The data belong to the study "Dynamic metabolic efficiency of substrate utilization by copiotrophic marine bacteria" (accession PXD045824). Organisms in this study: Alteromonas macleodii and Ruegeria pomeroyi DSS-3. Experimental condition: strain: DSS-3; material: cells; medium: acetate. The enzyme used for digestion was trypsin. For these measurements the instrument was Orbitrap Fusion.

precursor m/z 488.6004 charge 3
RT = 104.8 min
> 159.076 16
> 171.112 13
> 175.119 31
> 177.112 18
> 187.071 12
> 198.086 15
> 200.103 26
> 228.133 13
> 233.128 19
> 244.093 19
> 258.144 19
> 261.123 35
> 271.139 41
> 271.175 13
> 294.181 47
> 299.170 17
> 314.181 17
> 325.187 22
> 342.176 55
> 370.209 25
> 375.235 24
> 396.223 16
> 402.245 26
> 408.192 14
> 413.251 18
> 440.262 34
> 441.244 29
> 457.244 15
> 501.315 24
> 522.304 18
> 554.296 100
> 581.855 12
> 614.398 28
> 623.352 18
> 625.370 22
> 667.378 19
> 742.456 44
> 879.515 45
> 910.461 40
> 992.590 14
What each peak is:
294.181 → y2+
457.244 → y3+
554.296 → y4+
667.378 → y5+
910.461 → y8+
271.139 → b4+
342.176 → b5+
441.244 → b6+
314.181 → a5+
413.251 → a6+
200.103 → internal-AAG
228.133 → internal-GAV
244.093 → internal-GGE
299.170 → internal-AGAV
408.192 → internal-PYF
Ranked matches:
* AAAGAVIGGELPYFK (prob. 0.99)
Modified residues: none
Precursor error: -1.8 ppm
Cleavages seen: 8 of 14
From protein: PH adaption potassium efflux system protein PhaA (phaA, Q5LPF5)
Observed mass: 1462.779 Da